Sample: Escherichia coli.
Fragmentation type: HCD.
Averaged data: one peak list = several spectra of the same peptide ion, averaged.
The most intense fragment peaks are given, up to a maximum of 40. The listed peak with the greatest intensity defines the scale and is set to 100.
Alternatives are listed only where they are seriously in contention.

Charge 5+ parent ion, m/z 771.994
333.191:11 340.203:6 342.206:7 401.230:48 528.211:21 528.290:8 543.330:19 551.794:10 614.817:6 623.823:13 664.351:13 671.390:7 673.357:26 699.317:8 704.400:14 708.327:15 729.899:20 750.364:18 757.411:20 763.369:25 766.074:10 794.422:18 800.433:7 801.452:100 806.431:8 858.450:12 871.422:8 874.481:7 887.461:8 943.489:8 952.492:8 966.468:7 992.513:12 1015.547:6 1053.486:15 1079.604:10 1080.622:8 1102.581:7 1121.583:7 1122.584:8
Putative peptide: HNLRAPLANN(+0.98)GSVLEQSTPNKWPEWDVPGGQLTTK
Confidence: low
Other contenders: HN(+0.98)LRAPLANNGSVLEQSTPNKWPEWDVPGGQLTTK (very low); HNLRAPLAN(+0.98)NGSVLEQSTPNKWPEWDVPGGQLTTK (very low)
Localization is not certain.
Peak annotations (top candidate):
704.400,y7
801.452,y8 +P
401.230,y8 2+
1015.547,y10 +DV
1102.581,b10
551.794,b10 2+
623.823,b12 2+ +GS
673.357,b13 2+ +V
729.899,b14 2+ +L
794.422,b15 2+ +E
858.450,b16 2+ +Q
952.492,b18 2+ +ST
614.817,b12-H2O 2+
664.351,b13-H2O 2+
943.489,b18-H2O 2+
992.513,b19-NH3 2+
340.203,int(PNK)
342.206,int(VLE)
528.211,int(PEWD)